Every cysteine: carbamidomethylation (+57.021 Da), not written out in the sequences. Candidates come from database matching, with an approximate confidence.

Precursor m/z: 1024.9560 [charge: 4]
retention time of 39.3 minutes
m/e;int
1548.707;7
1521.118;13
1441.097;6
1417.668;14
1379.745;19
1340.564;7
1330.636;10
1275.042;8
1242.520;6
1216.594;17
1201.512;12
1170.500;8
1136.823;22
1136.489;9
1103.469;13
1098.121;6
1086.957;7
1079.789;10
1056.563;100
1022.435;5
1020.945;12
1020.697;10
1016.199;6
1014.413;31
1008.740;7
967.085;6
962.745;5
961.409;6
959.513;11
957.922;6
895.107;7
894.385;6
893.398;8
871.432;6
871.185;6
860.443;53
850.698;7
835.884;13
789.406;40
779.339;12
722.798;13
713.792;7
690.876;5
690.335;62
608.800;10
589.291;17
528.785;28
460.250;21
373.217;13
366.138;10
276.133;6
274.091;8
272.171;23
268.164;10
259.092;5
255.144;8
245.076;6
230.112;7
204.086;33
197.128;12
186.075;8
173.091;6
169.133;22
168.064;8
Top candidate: EGDKEEDHAGTFQIIDEEETQFMSNCPVAVTESTPR
Match confidence: secure, 99%
Elemental formula: C171H262N46O67S2; Mass error: -0.0 ppm; Share of listed intensity explained: 80%; Measured neutral mass: 4095.795 Da; Order not fixed by the main ion series: E1-Q13, T20-Q21, P35-R36
Fragment matches: internal-PV-CO = 169.133; internal-PV = 197.128; internal-TQ = 230.112; internal-ED = 245.076; y2-NH3 = 255.144; internal-EE = 259.092; internal-PVA = 268.164; y2 = 272.171; internal-FQ = 276.133; y3 = 373.217; y4 = 460.250; y10²⁺ = 528.785; y5 = 589.291; y11²⁺ = 608.800; y6 = 690.335; b13-H2O²⁺ = 713.792; b13²⁺ = 722.798; b14²⁺ = 779.339; y7 = 789.406; b15²⁺ = 835.884; y8 = 860.443; b16²⁺ = 893.398; b17²⁺ = 957.922; y9 = 959.513; b26³⁺ = 1014.413; precursor-NH3⁴⁺ = 1020.697; precursor-NH3⁴⁺+i = 1020.945; b18²⁺ = 1022.435; y10 = 1056.563; b28³⁺ = 1079.789; b19²⁺ = 1086.957; b29³⁺ = 1103.469; b30³⁺ = 1136.489; b30³⁺+i = 1136.823; b21²⁺ = 1201.512; y11 = 1216.594; b22²⁺ = 1275.042; y12 = 1330.636; b23²⁺ = 1340.564; y13 = 1417.668; b25²⁺ = 1441.097; b26²⁺ = 1521.118; y14 = 1548.707

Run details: Proteolysis was carried out with trypsin. Precursor fragmentation: HCD.